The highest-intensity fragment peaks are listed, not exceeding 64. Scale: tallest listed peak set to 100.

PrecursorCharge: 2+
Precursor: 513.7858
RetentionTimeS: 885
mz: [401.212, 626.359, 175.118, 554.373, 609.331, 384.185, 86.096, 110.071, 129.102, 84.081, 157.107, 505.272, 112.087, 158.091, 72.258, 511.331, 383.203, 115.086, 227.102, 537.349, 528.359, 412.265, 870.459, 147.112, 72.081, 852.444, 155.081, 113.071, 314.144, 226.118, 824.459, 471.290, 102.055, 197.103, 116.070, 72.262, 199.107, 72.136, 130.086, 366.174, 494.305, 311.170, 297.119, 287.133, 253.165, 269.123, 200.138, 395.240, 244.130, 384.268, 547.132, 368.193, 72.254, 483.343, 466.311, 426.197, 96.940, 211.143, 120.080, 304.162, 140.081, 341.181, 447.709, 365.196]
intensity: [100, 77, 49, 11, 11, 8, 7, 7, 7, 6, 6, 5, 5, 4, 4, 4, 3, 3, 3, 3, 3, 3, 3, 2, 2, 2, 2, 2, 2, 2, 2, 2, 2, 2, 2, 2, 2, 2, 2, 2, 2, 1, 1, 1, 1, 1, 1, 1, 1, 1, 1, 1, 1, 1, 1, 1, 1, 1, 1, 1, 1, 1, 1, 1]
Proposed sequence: RGVVVDPER, 99%
Explained intensity: 76% | Bonds covered: 6 of 8 | Protein match: Glycine--tRNA ligase beta subunit (glyS, A0A0K2GG37) | Species: Nitrospira moscoviensis | Neutral mass: 1025.557 Da | Order not shown by the fragments: G2-V4
Peak assignments:
401.212: y3
626.359: b6
175.118: y1
609.331: b6-NH3
384.185: y3-NH3
157.107: y1-H2O
505.272: precursor-NH3²⁺
112.087: immonium R-NH3
158.091: y1-NH3
511.331: b5
383.203: y3-H2O
227.102: PE internal
412.265: b4
870.459: y8
72.081: immonium V
852.444: b8
824.459: a8
102.055: immonium E
197.103: b2-NH3
199.107: PE-CO internal
494.305: b5-NH3
287.133: y2-NH3
395.240: b4-NH3
384.268: a4
304.162: y2

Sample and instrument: The sample comes from Nitrospira moscoviensis. Experimental condition: run type: fraction series; strain: M-1; genome: NZ_CP011801.1; material: cells; medium: NOB mineral salts medium with nitrite; setting: membrane bioreactor, steady state; extract: soluble protein fraction, high pH reversed-phase fractionated; fraction: high pH fraction 2. Proteolysis was carried out with trypsin. For these measurements the instrument was Q Exactive.